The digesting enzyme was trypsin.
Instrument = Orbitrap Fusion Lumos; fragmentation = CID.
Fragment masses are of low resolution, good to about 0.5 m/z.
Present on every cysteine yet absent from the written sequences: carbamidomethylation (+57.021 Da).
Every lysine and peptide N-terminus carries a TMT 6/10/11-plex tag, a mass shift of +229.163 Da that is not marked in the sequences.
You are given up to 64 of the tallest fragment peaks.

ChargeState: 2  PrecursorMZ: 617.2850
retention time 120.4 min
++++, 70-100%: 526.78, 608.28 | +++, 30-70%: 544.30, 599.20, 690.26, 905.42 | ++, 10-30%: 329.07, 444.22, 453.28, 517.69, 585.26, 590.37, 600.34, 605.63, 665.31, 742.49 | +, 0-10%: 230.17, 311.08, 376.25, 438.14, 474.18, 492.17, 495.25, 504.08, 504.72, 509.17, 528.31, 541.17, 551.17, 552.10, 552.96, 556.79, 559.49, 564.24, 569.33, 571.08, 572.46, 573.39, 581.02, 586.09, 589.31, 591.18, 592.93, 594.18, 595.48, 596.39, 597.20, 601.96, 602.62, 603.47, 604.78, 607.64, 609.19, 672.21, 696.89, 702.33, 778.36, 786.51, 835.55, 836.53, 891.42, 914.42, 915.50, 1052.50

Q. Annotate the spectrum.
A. y2 +M(+15.99)Y (329.07), y3 +Y (492.17), y5 +PT (690.26), b4 (544.30), b6 +PT (742.49), b7 +Y (905.42), b8 +M(+15.99) (1052.50), y2-H2O (311.08), y3-H2O (474.18), y5-H2O (672.21), parent-H2O(2+) (608.28)

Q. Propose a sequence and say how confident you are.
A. {"DAGAPTYM(+15.99)Y": "near certain, 99%"}

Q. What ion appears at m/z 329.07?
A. m/z 329.07 is identified as y2, representing the last 2 residues (MY), charge 1+.

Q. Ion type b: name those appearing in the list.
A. b4, b6, b7 and b8.

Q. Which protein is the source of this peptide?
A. Carboxylesterase 1C (Ces1c, P10959), residues 424 to 432 (not unique: other genes encoding it, 2).

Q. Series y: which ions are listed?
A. y2, y3 and y5.